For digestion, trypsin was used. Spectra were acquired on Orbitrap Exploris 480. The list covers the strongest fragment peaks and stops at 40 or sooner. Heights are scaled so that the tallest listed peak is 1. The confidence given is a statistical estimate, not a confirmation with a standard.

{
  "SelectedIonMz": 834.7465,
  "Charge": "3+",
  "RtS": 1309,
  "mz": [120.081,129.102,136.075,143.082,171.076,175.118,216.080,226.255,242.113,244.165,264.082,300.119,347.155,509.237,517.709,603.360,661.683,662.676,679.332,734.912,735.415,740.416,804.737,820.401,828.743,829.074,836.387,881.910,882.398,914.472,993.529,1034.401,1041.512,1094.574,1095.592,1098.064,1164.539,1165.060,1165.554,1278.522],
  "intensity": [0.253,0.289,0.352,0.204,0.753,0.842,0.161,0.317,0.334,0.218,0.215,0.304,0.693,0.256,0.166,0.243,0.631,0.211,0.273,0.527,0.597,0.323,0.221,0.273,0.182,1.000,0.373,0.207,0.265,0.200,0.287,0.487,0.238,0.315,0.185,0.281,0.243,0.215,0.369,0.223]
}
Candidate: C[Carbamidomethyl]MLDRNEDMLITGGRHPFLAR (confidence 90%)
Chemical formula: C105H172N34O31S3
Theoretical neutral mass: 2501.2090 Da
Share of listed intensity explained: 45%
Cleavages seen: 5 of 20
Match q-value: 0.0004
Observed mass: 2501.218 Da
Stretches of unproven order: C1-D8, M9-L10, I11-R15, P17-A20
Peak identities: 120.081 (imm(F)); 175.118 (y1); 264.082 (a2); 517.709 (b8++); 603.360 (y5); 734.912 (y13++); 735.415 (y13++ M+1); 740.416 (y6); 828.743 (prec-H2O+++); 829.074 (prec-NH3+++); 881.910 (b15++); 993.529 (y9-NH3); 1034.401 (b8); 1094.574 (y10-NH3); 1164.539 (b20++); 1278.522 (b10)